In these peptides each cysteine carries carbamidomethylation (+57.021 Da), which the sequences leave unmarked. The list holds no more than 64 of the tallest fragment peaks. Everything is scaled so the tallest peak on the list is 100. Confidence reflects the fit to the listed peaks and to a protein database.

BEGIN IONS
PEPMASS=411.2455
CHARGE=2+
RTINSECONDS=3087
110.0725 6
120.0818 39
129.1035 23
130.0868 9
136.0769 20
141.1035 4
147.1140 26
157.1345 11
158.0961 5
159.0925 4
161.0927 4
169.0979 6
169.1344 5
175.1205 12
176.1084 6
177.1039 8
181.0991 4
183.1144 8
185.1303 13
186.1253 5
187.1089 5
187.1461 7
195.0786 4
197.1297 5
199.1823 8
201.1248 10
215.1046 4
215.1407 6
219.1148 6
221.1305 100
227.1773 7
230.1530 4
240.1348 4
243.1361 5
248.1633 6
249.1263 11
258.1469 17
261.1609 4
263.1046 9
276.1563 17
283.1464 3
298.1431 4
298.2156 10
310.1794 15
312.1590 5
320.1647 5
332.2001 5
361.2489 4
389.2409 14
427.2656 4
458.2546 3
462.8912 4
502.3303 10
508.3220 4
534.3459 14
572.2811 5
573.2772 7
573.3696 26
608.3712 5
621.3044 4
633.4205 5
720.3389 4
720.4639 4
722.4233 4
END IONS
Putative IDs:
#1 TFALIEK: good
Mods: none
Bonds covered: 5 of 6
Precursor neutral mass: 820.476 Da
Annotation: {"147.1140": "y1", "276.1563": "y2", "389.2409": "y3", "502.3303": "y4", "573.3696": "y5", "249.1263": "b2", "320.1647": "b3", "129.1035": "y1-H2O", "130.0868": "y1-NH3", "258.1469": "y2-H2O", "221.1305": "a2", "157.1345": "internal AL-CO", "185.1303": "internal AL", "199.1823": "internal LI-CO", "215.1407": "internal IE-CO", "219.1148": "internal FA", "227.1773": "internal LI", "243.1361": "internal IE", "298.2156": "internal ALI", "332.2001": "internal FAL", "120.0818": "F immonium"}

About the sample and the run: Digestion was done with trypsin. The instrument was Orbitrap Fusion Lumos, and the fragmentation method was HCD.